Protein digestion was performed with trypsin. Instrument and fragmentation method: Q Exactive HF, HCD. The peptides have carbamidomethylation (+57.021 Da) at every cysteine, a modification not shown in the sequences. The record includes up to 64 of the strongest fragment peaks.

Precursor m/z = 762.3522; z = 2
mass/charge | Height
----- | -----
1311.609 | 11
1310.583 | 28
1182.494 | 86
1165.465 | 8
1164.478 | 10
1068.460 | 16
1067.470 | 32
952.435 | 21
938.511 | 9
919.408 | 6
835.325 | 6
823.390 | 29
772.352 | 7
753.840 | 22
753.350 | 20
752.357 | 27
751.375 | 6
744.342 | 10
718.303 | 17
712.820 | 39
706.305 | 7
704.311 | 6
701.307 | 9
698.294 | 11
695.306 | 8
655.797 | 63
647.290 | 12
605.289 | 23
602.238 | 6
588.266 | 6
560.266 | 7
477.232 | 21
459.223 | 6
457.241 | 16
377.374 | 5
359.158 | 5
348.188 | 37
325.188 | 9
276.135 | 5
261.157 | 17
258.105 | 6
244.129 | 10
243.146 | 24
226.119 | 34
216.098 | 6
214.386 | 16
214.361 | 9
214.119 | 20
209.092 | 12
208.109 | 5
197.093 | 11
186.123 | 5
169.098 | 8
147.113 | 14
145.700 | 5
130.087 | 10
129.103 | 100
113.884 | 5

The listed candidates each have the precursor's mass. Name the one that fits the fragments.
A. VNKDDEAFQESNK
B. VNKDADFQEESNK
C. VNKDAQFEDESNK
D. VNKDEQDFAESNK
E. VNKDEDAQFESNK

VNKDDEAFQESNK, candidate A. b and y ions matched to peaks: 18 for A, 11 for B, 11 for C, 11 for D and 15 for E.

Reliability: high
Annotation: 147.11: y1 | 261.16: y2 | 348.19: y3 | 477.23: y4 | 605.29: y5 | 752.36: y6 | 823.39: y7 | 952.44: y8 | 1067.47: y9 | 1182.49: y10 | 1310.58: y11 | 655.80: y11^2+ | 712.82: y12^2+ | 214.12: b2 | 457.24: b4 | 701.31: b6 | 772.35: b7 | 919.41: b8 | 129.10: y1-H2O | 130.09: y1-NH3 | 243.15: y2-H2O | 244.13: y2-NH3 | 459.22: y4-H2O | 588.27: y5-NH3 | 1164.48: y10-H2O | 1165.47: y10-NH3 | 647.29: y11-NH3^2+ | 704.31: y12-NH3^2+ | 197.09: b2-NH3 | 325.19: b3-NH3 | 186.12: a2 | 753.35: prec-H2O^2+ | 753.84: prec-NH3^2+ | 276.14: int. FQ | 359.16: int. KDD